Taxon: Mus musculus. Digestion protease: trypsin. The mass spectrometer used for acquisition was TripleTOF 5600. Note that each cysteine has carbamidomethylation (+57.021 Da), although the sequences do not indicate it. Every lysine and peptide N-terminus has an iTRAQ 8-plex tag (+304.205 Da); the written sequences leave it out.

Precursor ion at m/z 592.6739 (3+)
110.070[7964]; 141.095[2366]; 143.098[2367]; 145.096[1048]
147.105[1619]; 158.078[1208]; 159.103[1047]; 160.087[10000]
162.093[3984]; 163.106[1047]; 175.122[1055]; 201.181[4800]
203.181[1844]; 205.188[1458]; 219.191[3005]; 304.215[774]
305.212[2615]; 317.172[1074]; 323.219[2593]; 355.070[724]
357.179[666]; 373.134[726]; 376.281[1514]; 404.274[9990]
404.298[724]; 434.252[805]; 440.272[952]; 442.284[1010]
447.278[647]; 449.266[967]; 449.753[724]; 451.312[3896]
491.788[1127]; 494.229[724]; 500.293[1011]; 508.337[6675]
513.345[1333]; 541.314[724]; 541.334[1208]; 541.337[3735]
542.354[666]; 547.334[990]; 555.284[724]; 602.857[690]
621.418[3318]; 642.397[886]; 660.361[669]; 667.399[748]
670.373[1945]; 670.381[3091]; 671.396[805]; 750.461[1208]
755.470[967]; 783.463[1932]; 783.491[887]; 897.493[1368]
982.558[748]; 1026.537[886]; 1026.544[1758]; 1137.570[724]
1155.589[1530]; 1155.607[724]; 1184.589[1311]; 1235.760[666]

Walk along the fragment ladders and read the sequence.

A precursor at m/z 592.6739 with charge 3+ means a neutral mass of 1775.000 Da.

The y ions, taken from the C-terminus, build up from water plus a proton (19.018):
y1 451.312: +432.294 = K(+304.21)
y2 508.337: +57.025 = G
y3 621.418: +113.081 = L/I
y4 750.461: +129.043 = E
Last y -> MH+ (whole peptide): 1025.55 = residues left unassigned

Take a proton (1.007) as the start and read the b series from the N-terminus:
b1 404.274: +403.267 = V with the terminal +304.21
b2 541.337: +137.063 = H
b3 670.381: +129.044 = E
b4 783.463: +113.082 = L/I
b5 897.493: +114.030 = N
b6 1026.544: +129.051 = E
b7 1155.589: +129.045 = E
Remainder from the last b ion to MH+ minus water: 602.41 = residues left unassigned

The spectrum is assigned to VHELNEEIGK, calculated mass 1775.004 Da. The mass differences alone cannot distinguish L from I.

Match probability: 0.99
Annotation:
110.07  H immonium
305.21  intact tag
373.13  internal-NEE
376.28  a1
404.27  b1
451.31  y1
508.34  y2
513.35  a2
541.34  b2
621.42  y3
670.38  b3
750.46  y4
755.47  a4
783.46  b4
897.49  b5
1026.54  b6
1137.57  b7-H2O
1155.59  b7